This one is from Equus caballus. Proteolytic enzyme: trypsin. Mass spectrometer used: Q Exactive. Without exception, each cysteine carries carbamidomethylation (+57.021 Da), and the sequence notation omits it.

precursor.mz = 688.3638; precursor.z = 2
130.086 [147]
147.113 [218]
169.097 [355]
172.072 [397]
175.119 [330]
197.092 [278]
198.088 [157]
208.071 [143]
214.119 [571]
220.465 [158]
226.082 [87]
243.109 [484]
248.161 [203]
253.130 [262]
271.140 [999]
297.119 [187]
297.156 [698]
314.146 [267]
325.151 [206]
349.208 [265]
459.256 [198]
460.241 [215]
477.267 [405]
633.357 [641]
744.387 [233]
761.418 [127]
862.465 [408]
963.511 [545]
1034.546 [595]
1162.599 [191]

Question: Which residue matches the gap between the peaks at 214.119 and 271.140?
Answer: Between the peaks lies a gap of 57.021, matching glycine (G), for which the residue mass is 57.021.

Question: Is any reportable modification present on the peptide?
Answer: No, there is none to report.

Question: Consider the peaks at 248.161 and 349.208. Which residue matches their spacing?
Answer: With a residue mass of 101.048, threonine (T) matches the gap of 101.047.

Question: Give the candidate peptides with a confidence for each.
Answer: VNGAATTQGVQTTK (prob. 99%)

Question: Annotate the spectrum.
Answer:
ion	m/z
y(1)	147.113
y(2)	248.161
y(3)	349.208
y(4)	477.267
y(6)	633.357
y(7)	761.418
y(8)	862.465
y(9)	963.511
y(10)	1034.546
y(12)	1162.599
b(2)	214.119
b(3)	271.140
y(1)-NH3	130.086
y(4)-H2O	459.256
y(4)-NH3	460.241
y(7)-NH3	744.387
b(2)-NH3	197.092
b(3)-H2O	253.130
b(4)-NH3	325.151
int NG	172.072
int NGA	243.109
int NGAA	314.146

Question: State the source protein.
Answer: Immmunoglobulin lambda light chain variable region (IGL, A0A0A1E6M0), residues 175 to 188.

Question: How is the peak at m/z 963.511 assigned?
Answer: The ion at m/z 963.511 is y(9), corresponding to the last 9 residues (TTQGVQTTK), charge 1+.